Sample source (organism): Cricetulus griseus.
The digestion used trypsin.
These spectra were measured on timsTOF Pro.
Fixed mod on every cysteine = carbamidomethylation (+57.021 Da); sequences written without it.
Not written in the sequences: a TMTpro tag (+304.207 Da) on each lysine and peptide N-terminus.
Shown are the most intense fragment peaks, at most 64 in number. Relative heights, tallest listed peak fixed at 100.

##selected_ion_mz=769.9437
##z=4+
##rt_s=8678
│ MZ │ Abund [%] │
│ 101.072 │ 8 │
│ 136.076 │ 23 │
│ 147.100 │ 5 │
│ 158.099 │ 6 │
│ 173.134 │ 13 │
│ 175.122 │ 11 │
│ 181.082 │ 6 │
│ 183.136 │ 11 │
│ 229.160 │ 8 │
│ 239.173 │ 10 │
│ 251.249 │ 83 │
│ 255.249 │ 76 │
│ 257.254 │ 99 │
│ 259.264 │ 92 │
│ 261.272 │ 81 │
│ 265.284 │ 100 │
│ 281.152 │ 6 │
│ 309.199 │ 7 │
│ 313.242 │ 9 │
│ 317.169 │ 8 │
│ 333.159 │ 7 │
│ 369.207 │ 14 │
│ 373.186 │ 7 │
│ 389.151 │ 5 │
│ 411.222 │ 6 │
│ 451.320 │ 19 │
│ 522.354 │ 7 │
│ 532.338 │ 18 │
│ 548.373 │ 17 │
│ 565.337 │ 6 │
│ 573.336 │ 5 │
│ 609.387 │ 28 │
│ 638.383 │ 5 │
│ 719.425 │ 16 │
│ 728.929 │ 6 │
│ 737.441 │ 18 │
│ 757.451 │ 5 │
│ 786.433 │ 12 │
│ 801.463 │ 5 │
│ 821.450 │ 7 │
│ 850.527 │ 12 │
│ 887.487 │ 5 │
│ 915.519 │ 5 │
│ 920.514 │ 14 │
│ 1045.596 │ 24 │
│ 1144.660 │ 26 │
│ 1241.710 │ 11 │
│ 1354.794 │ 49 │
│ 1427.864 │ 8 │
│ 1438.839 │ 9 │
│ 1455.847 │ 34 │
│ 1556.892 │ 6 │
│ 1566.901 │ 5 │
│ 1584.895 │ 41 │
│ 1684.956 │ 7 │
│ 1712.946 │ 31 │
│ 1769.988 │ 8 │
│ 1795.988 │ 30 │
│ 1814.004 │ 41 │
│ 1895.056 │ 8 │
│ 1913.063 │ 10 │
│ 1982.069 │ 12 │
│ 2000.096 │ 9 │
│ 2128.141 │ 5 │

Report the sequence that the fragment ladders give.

Precursor: m/z 769.9437; charge: 4+; neutral mass: 3075.746 Da.

The y ions, taken from the C-terminus, build up from water plus a proton (19.018):
y1 451.320: +432.302 = K(+304.21)
y2 522.354: +71.034 = A
y3 609.387: +87.033 = S
y4 737.441: +128.054 = Q
y5 850.527: +113.086 = L/I
Gap between the last y ion and the whole peptide (MH+): 2226.23 = a gap, left open

The b ladder begins at 1.007 (a proton) and is read from the N-terminus:
b(n) 1045.596: +1044.589 = a gap, left open
b(n) 1144.660: +99.064 = V
b(n) 1241.710: +97.050 = P
b(n) 1354.794: +113.084 = L/I
b(n) 1455.847: +101.053 = T
b(n) 1584.895: +129.048 = E
b(n) 1712.946: +128.051 = Q
b(n) 1814.004: +101.058 = T
b(n) 1913.063: +99.059 = V
b(n) 2000.096: +87.033 = S
b(n) 2128.141: +128.045 = Q

b 2128.141 plus y 850.527 differs from the neutral mass plus two protons by 99.09 = V

That gives [1044.589]VPLTEQTVSQVLQSAK; these steps do not settle the rest. Any L could be I.

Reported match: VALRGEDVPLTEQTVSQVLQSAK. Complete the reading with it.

Gap 1044.589 -> [+304.2071]-VALRGED (1044.589)
The whole peptide comes to 3075.743 Da, against 3075.746 measured.

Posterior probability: 0.99
Identified fragments: y1 at 451.32; y2 at 522.35; y3 at 609.39; y4 at 737.44; y5 at 850.53; b7 at 1045.60; b8 at 1144.66; b9 at 1241.71; b10 at 1354.79; b11 at 1455.85; b12 at 1584.90; b13 at 1712.95; b14 at 1814.00; b15 at 1913.06; b16 at 2000.10; b17 at 2128.14; y4-H2O at 719.43; b11-NH3 at 1438.84; b12-H2O at 1566.90; b14-H2O at 1795.99; b15-H2O at 1895.06; b16-H2O at 1982.07; a12 at 1556.89; a13 at 1684.96; immonium Q at 101.07